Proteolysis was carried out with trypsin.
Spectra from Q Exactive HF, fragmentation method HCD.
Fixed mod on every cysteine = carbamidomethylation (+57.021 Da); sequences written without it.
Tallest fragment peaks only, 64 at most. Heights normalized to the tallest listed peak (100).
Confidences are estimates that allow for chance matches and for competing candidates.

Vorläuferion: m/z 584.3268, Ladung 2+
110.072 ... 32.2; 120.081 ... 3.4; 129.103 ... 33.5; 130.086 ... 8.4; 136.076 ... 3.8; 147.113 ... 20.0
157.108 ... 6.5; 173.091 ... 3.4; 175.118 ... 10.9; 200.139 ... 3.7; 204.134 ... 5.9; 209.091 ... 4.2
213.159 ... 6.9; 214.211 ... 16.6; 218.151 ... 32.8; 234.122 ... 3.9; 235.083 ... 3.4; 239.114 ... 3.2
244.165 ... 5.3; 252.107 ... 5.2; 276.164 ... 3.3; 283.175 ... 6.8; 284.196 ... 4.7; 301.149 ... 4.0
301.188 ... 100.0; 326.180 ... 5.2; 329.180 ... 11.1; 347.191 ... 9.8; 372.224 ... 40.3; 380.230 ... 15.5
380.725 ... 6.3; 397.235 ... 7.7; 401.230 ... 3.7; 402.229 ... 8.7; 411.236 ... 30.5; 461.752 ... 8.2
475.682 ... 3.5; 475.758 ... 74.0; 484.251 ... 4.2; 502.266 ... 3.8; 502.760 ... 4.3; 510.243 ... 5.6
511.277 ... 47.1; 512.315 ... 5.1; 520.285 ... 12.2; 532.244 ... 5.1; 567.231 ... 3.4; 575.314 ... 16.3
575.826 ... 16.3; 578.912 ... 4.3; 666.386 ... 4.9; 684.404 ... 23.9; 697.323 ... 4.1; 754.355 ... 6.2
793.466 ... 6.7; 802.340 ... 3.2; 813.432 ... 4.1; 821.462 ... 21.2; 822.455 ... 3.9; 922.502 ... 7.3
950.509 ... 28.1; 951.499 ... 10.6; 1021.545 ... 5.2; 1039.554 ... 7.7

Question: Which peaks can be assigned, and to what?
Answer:
y1 +K 147.11
y2 +A 218.15
y3 +E 347.19
y4 +H 484.25
b4 512.32
b6 +AT 684.40
b7 +H 821.46
b7++ 411.24
b8 +E 950.51
b8++ 475.76
b9 +A 1021.55
b9++ 511.28
y1-H2O 129.10
y1-NH3 130.09
y2-H2O 200.14
y3-H2O 329.18
b5-H2O++ 283.18
b7-H2O++ 402.23
b9-H2O++ 502.27
b9-NH3++ 502.76
a7 793.47
internal-AT 173.09
internal-TH 239.11
imm(H) 110.07

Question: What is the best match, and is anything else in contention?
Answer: RLIEATHEAK (prob. 0.99)

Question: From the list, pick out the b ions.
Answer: b4, b6, b7, b8 and b9.